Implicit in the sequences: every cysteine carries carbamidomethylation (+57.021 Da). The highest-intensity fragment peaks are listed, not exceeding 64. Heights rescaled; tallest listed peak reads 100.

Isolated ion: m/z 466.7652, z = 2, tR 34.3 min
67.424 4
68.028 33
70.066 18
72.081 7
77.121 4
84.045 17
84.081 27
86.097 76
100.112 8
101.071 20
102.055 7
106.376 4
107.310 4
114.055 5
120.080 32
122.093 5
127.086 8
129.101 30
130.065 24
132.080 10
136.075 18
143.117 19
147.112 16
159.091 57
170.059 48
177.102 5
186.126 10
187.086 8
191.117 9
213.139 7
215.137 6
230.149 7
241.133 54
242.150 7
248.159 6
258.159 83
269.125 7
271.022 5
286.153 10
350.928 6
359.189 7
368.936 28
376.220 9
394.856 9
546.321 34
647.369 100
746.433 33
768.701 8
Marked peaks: {"y6": 647.369, "a2": 258.159, "immonium L/I": 86.097, "immonium W": 159.091, "y5": 546.321, "y7": 746.433, "y1-H2O": 129.101, "immonium K-NH3": 84.081, "immonium Q": 101.071, "immonium Q-NH3": 84.045, "y1": 147.112, "b2": 286.153, "y3": 376.220, "immonium V": 72.081, "y2-H2O": 230.149, "int(LQ)": 242.150, "y3-NH3": 359.189, "y2": 248.159}
Candidate: WVTGLQTK
Confidence in the match: 0.99
Chemical formula: C43H69N11O12
Explained intensity: 57%
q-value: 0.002
Observed mass: 931.516 Da

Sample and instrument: The sample is from Paramecium tetraurelia. Proteolytic enzyme: trypsin. Recorded on timsTOF Pro 2.